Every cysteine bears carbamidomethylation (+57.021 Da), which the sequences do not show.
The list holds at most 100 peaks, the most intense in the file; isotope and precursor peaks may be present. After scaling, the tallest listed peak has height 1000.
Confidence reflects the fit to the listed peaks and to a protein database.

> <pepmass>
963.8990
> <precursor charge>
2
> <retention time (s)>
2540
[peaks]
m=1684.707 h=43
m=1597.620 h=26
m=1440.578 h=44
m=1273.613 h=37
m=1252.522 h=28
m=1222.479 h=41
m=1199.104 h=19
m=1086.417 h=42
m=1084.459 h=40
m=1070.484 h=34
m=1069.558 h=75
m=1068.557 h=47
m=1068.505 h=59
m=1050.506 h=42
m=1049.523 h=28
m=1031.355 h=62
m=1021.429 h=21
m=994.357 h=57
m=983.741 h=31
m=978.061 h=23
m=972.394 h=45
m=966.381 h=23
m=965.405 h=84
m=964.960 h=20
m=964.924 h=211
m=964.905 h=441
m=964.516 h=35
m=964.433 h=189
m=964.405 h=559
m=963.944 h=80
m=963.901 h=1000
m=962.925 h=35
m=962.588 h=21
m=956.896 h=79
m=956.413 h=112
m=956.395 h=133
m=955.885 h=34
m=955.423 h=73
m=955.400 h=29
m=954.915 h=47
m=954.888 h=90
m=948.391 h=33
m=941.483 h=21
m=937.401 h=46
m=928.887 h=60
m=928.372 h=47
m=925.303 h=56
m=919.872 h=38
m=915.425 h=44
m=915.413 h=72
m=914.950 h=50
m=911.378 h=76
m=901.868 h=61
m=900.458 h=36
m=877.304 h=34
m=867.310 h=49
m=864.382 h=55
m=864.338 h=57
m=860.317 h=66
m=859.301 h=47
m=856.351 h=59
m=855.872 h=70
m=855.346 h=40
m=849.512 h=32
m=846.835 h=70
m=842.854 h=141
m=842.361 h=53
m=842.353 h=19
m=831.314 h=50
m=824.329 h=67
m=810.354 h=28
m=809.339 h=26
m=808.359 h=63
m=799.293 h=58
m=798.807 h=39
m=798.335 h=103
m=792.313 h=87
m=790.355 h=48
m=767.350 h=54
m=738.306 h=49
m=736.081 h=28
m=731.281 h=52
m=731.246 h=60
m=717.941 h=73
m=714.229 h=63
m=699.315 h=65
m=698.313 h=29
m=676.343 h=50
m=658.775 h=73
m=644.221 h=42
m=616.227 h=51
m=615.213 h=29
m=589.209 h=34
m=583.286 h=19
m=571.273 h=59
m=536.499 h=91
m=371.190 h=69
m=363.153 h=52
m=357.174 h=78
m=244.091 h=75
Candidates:
1) NELMY[+79.9663]QLEQDHDLQA - 99%
PTMs: phosphorylation on Y5
Formula: C78H120N21O32PS
Theoretical neutral mass: 1925.7867 Da
Precursor mass error: -1.7 ppm
Bond coverage: 9 of 14
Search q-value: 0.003
Source protein: ATP-dependent RNA helicase A (DHX9, Q08211)
Location: 366-380
Taxon: Homo sapiens
Observed mass: 1925.783 Da
Order taken from the database: N1-E2, M4-Y5, E8-Q9, H11-D12, Q14-A15
Annotated peaks:
244.09 → b2
357.17 → b3
583.29 → y5
698.31 → y6
714.23 → b5-17
731.25 → b5
798.81 → b12^2+
808.36 → y7-18
809.34 → y7-17
831.31 → a6
842.36 → y13^2+
846.84 → b13-17^2+
855.35 → b13^2+
859.30 → b6
937.40 → y8-18
954.89 → precursor-18^2+
955.42 → y8
963.90 → precursor^2+
964.41 → precursor^2+ M+1
964.91 → precursor^2+ M+2
965.41 → precursor^2+ M+3
972.39 → b7
1050.51 → y9-18
1068.51 → y9

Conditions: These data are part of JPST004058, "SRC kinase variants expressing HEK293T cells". Source species: Homo sapiens. Sample details: strain: HEK293T; material: cell lysate; extract: TiO2 phosphopeptide enrichment. The proteins were cleaved with trypsin.